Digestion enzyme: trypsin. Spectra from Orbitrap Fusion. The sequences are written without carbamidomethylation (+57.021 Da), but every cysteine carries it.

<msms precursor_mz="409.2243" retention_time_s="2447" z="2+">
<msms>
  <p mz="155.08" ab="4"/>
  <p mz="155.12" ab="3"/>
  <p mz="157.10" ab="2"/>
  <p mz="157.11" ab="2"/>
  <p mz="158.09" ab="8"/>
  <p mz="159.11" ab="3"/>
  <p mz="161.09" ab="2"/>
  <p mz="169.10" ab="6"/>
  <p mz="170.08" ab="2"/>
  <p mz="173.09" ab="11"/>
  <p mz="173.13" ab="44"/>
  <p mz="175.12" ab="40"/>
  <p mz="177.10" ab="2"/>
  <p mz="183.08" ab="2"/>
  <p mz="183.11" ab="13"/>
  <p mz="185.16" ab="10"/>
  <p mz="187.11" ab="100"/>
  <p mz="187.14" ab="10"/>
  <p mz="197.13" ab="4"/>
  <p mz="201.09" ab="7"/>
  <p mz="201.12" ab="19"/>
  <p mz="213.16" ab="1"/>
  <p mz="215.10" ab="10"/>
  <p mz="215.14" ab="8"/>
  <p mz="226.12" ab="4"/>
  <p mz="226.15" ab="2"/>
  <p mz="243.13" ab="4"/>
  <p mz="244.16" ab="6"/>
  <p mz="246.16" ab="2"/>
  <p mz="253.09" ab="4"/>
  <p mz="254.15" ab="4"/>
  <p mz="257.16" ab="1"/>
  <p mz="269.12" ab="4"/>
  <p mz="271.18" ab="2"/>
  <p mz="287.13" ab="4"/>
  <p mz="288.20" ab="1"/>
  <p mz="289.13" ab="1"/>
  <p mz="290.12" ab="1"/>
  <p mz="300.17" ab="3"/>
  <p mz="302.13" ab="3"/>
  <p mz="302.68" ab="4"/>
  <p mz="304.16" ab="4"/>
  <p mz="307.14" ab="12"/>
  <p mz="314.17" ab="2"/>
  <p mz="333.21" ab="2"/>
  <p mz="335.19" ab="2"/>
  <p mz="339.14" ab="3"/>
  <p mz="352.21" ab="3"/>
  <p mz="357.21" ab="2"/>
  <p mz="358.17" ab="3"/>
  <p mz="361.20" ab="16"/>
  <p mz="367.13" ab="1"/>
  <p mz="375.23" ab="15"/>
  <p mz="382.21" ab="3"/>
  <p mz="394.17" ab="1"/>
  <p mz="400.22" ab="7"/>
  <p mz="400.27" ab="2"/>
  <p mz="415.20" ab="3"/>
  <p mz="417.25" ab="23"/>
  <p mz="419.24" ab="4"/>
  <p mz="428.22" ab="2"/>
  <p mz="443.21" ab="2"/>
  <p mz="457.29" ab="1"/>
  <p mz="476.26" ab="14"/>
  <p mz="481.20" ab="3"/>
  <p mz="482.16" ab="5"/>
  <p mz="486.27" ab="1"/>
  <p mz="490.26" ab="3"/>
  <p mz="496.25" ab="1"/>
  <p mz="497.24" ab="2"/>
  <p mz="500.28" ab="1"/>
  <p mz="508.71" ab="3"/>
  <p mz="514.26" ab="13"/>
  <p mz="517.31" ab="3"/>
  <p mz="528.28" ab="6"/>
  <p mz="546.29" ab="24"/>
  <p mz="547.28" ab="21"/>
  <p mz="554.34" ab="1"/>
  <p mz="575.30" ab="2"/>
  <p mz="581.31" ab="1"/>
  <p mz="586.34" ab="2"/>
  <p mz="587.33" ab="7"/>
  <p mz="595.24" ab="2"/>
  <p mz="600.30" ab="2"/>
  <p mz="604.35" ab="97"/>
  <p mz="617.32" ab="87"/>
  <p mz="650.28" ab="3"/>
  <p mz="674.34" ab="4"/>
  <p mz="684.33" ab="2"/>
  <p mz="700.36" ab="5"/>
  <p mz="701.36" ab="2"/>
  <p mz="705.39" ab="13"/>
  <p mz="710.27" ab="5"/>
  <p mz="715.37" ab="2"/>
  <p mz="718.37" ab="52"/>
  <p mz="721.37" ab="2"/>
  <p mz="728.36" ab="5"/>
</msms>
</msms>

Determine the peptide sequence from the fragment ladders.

Charge 2+ and m/z 409.2243 put the neutral mass of the precursor at 816.434 Da.

y ladder from the C-terminus, baseline water + proton = 19.018:
y1 175.12: +156.10 = R
y2 304.16: +129.04 = E
y3 417.25: +113.09 = L/I
y4 546.29: +129.04 = E
y5 617.32: +71.03 = A
y6 718.37: +101.05 = T
From: last y ion; to: whole peptide (MH+); difference: 99.07 = V

The peptide comes out as VTAELER, calculated mass 816.434 Da. Telling L from I takes more than these masses.

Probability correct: 99%
Marked peaks: internal TA-H2O (155.08); y1-H2O (157.11); y1-NH3 (158.09); internal TA (173.09); a2 (173.13); y1 (175.12); internal AE-H2O (183.08); b2-H2O (183.11); internal AE (201.09); b2 (201.12); internal EL-CO (215.14); internal EL (243.13); a3 (244.16); b3-H2O (254.15); y2-NH3 (287.13); internal TAE (302.13); y2 (304.16); internal AEL (314.17); prec-H2O++ (400.22); y3 (417.25); internal AELE (443.21); y4-H2O (528.28); y4 (546.29); y5-NH3 (600.30); y5 (617.32); y6-H2O (700.36); y6 (718.37)
Probably co-isolated: NKDVGPAGDSLR/3 at m/z 410.21, with y2 (288.20); b3 (358.17); y3 (375.23); y4 (490.26); b5 (514.26); y7 (715.37)